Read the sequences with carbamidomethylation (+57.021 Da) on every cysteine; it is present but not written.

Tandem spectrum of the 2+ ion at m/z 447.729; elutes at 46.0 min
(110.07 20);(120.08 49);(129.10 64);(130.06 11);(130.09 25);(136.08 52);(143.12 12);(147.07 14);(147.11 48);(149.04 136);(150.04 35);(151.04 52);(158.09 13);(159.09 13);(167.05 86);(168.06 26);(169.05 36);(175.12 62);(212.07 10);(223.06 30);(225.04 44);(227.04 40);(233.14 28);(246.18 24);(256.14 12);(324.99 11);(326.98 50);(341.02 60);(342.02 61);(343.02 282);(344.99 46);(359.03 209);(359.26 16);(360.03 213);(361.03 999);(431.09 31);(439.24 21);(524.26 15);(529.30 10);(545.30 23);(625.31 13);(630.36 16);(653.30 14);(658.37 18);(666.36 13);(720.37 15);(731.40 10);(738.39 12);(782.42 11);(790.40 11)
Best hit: NNCFLVK
Probability correct: 0.90
Other possibilities: none
PTMs: only the fixed ones
Chemical formula: C39H63N11O11S
Calculated mass: 893.4429 Da
Share of listed intensity explained: 8%
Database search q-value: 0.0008
Fragment matches: 129.10 y1-H2O, 120.08 immonium F, 147.11 y1, 130.09 y1-NH3, 246.18 y2, 359.26 y3, 666.36 y5, 212.07 b2-NH3

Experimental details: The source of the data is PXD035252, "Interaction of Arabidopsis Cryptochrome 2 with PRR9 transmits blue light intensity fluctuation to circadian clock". Sample species: Arabidopsis thaliana. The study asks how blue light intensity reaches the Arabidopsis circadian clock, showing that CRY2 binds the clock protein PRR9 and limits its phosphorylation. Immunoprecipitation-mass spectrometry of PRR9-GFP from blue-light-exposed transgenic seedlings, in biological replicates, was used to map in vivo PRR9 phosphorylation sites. The sample: genotype: PRR9:PRR9-GFP transgenic; material: seedlings; treatment: blue light 40 µmol m-2 s-1; time: 5 h blue light from ZT0 (ZT5); medium: MS medium with 3% sucrose; extract: GFP-Trap immunoprecipitation of PRR9-GFP, on-bead trypsin digest. Protease: trypsin. Measured on Orbitrap Fusion Lumos (HCD).